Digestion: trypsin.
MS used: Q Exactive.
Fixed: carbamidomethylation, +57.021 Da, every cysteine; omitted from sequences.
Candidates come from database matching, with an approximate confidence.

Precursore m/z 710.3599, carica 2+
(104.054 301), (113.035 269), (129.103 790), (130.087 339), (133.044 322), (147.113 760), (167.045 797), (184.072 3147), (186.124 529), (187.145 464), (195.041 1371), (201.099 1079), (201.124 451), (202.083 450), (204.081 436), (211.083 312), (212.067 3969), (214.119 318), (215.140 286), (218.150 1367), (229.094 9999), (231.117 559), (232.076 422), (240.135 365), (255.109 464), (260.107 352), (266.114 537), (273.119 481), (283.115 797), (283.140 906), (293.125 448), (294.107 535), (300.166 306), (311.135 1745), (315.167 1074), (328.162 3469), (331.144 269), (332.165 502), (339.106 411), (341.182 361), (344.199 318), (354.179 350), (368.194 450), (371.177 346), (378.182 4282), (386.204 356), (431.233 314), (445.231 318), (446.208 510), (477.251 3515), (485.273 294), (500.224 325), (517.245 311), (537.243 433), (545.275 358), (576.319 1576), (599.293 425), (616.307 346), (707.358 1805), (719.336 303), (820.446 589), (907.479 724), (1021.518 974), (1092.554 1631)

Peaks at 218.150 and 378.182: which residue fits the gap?
The match is cysteine (C) with carbamidomethylation: gap 160.032, residue mass 160.031.

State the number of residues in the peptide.
The peptide is 13 residues long.

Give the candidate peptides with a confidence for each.
1) NNVANSLMVVCAK | 99%

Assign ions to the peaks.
{"b2+": 229.094, "y3+": 378.182, "b2-NH3+": 212.067, "y4+": 477.251, "b3+": 328.162, "int NS-H2O": 184.072, "y6+": 707.358, "b3-NH3+": 311.135, "y10+": 1092.554, "y5+": 576.319, "y2+": 218.150, "a2+": 201.099, "int NSL": 315.167, "y9+": 1021.518, "y1-H2O+": 129.103, "y1+": 147.113, "y8+": 907.479, "y7+": 820.446, "int MV": 231.117, "int NV-CO": 186.124, "int NSLM": 446.208, "int SLM": 332.165, "int ANS": 273.119, "int ANS-H2O": 255.109, "y2-NH3+": 201.124, "int NS": 202.083, "int CA-CO": 204.081, "int CA": 232.076, "int ANSL": 386.204, "int VC": 260.107, "y6++": 354.179, "y1-NH3+": 130.087, "imm C(cam)": 133.044, "int LMV": 344.199, "y8-H2O++": 445.231, "int NV": 214.119, "int SLMV": 431.233, "b2-H2O+": 211.083, "a3+": 300.166, "imm M": 104.054, "int VCA": 331.144}